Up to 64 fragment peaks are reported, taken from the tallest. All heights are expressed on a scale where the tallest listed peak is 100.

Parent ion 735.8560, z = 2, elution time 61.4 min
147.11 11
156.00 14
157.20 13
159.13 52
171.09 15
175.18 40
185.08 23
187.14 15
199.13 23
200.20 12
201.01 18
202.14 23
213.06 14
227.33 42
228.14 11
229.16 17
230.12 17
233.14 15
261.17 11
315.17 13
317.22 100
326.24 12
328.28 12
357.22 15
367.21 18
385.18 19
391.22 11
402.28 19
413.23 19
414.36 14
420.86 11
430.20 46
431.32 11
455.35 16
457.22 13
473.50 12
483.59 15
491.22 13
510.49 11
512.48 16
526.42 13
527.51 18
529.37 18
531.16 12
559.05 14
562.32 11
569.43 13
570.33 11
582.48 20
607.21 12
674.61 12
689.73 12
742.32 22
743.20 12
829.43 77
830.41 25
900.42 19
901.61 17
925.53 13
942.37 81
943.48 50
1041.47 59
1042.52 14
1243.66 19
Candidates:
  SNDLVLSC(cam)PYFR | 99%
Mods: carbamidomethylation on C8 | Molecular formula: C65H99N17O20S | Mass error: +0.1 ppm | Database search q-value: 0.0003 | Species: Homo sapiens | Measured neutral mass: 1469.697 Da | Order not fixed by the main ion series: S1-N2, P9-F11
Interpreted peaks: 317.22 (b3); 942.37 (y7); 829.43 (y6); 1041.47 (y8); 943.48 (y7 M+1); 430.20 (b4); 175.18 (y1); 830.41 (y6 M+1); 202.14 (b2); 185.08 (b2-NH3); 742.32 (y5); 582.48 (y4); 413.23 (b4-NH3); 402.28 (a4); 529.37 (b5); 512.48 (b5-NH3 or y8-H2O++); 1042.52 (y8 M+1); 925.53 (y7-NH3); 743.20 (y5 M+1); 431.32 (b4 M+1)

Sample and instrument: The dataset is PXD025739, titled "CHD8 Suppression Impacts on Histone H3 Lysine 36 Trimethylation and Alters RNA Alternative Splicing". Organism(s): Homo sapiens. Experimental condition: strain: iPSC-derived neural progenitor line GM8330-8; material: nuclear fraction; treatment: CHD8 immunoprecipitation (antibody NB100-60418, C-terminal); extract: co-immunoprecipitate, in-gel trypsin digest. The digestion used trypsin. Spectra were recorded on Orbitrap Fusion using HCD fragmentation. Fragments were measured at unit resolution, so match them within 0.5 m/z.